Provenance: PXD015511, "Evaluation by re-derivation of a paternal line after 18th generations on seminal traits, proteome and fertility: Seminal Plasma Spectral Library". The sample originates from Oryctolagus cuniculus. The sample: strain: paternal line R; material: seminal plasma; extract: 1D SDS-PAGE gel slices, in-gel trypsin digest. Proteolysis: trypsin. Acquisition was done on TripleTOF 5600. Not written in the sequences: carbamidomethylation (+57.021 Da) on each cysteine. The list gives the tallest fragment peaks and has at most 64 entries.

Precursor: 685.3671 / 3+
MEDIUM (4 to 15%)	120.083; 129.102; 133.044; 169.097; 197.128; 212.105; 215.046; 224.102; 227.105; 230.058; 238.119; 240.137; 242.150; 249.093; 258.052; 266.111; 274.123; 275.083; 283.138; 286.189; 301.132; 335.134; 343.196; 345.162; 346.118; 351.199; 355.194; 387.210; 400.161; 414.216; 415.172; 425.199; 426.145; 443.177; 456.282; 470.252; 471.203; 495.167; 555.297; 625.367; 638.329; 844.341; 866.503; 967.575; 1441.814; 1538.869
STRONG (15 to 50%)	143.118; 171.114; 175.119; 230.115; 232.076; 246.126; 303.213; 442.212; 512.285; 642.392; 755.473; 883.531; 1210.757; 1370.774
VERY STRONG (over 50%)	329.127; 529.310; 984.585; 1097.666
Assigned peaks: 984.585: y8 | 529.310: y4 | 1097.666: y9 | 329.127: int. PAC | 642.392: y5 | 883.531: y7 | 755.473: y6 | 143.118: a2 | 303.213: y2 | 512.285: y4-NH3 | 442.212: int. PACL | 1210.757: y10 | 1370.774: y11 | 246.126: int. CL-CO | 171.114: b2 | 232.076: int. AC | 175.119: y1 | 230.115: int. TQ | 866.503: y7-NH3 | 343.196: int. ITQ | 133.044: Imm-C(cam) | 274.123: int. CL | 286.189: y2-NH3 | 275.083: int. CN | 1538.869: y13 | 355.194: int. PEK | 242.150: b3 | 1441.814: y12 | 555.297: int. PACLI | 169.097: int. PA | 625.367: y5-NH3 | 456.282: int. LITQ | 283.138: int. NPA | 346.118: int. ACN | 844.341: b8
Best hit: GIACNPACLITQLLPEKR (0.99)
Modifications: only the fixed ones; Calculated mass: 2053.0813 Da; Cleavages seen: 14 of 17; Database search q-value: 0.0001; Protein's organism: Oryctolagus cuniculus; Neutral mass: 2053.079 Da; Stretches of unproven order: G1-I2, C4-N5, P15-E16